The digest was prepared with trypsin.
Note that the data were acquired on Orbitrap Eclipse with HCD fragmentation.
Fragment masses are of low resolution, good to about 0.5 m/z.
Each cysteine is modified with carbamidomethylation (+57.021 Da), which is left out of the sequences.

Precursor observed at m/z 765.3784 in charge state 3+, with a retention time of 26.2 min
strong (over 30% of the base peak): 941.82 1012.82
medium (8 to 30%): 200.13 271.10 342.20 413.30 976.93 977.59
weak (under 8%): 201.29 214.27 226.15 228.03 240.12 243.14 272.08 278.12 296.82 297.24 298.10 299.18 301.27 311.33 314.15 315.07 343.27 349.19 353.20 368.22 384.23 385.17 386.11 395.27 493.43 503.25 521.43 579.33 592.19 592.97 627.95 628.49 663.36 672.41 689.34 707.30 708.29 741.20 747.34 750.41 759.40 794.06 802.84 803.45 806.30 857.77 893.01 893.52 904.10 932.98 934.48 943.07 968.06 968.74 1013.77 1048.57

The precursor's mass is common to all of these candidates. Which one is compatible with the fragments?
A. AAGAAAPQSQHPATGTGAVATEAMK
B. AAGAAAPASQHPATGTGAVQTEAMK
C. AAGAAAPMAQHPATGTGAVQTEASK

Candidate B. Ion matches (b and y): 12 for A, 18 for B and 11 for C.

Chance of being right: 99%
Fragment assignments: 200.13 is b3; 243.14 is a4; 271.10 is b4; 314.15 is a5; 342.20 is b5; 349.19 is y3; 395.27 is b6-18; 413.30 is b6; 579.33 is y5; 707.30 is y6; 708.29 is y6 M+1; 806.30 is y7; 934.48 is y9; 941.82 is y19^2; 968.06 is y20-18^2; 976.93 is y20^2; 1012.82 is y21^2